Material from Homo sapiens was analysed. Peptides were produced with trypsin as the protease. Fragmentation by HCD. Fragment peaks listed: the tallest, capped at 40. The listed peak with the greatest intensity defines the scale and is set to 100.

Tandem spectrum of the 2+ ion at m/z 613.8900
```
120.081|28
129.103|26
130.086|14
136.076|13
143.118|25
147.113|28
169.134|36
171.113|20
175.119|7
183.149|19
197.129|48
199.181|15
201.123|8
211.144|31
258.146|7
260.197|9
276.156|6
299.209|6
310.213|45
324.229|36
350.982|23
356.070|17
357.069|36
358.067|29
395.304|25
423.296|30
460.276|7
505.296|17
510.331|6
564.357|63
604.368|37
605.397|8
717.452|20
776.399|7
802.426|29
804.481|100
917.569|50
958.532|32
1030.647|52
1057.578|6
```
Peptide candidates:
- VPLISIVTKEK	99%
Chemical formula: C57H103N13O16
Theoretical neutral mass: 1225.7646 Da
Intensity explained: 70%
Cleavages seen: 9 of 10
Observed mass: 1225.765 Da
Peak labels:
129.10	y1-H2O+
130.09	y1-NH3+
147.11	y1+
169.13	a2+
183.15	internal PL-CO
197.13	b2+
201.12	internal IS
211.14	internal PL
258.15	y2-H2O+
276.16	y2+
310.21	b3+
324.23	internal PLI
395.30	a4+
423.30	b4+
505.30	y4+
510.33	b5+
564.36	y10++
604.37	y5+
605.40	b6-H2O+
717.45	y6+
804.48	y7+
917.57	y8+
1030.65	y9+